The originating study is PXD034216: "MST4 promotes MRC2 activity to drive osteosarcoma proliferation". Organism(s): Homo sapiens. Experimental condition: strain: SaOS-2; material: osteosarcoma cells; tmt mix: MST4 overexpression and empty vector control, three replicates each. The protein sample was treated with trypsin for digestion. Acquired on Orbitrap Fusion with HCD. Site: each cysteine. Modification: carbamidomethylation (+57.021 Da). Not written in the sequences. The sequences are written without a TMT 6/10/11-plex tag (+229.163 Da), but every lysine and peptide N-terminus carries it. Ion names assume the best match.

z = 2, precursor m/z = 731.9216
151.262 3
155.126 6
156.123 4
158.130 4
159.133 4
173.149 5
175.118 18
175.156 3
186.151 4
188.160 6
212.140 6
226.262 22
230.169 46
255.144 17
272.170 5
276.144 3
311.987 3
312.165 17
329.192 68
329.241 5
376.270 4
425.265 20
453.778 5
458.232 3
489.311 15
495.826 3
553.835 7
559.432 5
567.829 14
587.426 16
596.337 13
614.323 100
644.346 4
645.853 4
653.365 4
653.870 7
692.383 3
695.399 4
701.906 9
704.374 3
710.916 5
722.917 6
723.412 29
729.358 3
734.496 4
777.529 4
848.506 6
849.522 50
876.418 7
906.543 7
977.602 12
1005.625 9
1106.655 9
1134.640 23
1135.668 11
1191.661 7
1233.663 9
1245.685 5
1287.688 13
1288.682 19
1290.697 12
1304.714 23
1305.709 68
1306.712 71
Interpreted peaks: y1 +R at 175.118, y2 +P at 272.170, y3 +G at 329.192, y4 +E at 458.232, y6 +GV at 614.323, y7 +D at 729.358, y8 +F at 876.418, b1 +K at 587.426, b2 +F at 734.496, b3 +D at 849.522, b4 +G at 906.543, b4^2+ at 453.778, b6 +VE at 1134.640, b6^2+ at 567.829, b7 +G at 1191.661, b7^2+ at 596.337, y2-NH3 at 255.144, y3-NH3 at 312.165, a1 at 559.432, a6 at 1106.655, p-H2O^2+ at 722.917, p-NH3^2+ at 723.412, whole tag at 230.169
What it could be:
1) KFDGVEGPR, probability 0.99
Elemental formula: C60[13C]8H109N15[15N]2O18 | Monoisotopic mass: 1461.8346 Da | Backbone bonds with an ion: 8 of 8 | Source protein: La-related protein 1 (LARP1, Q6PKG0) | Protein positions: 367-375 | Species: Homo sapiens | Precursor neutral mass: 1461.829 Da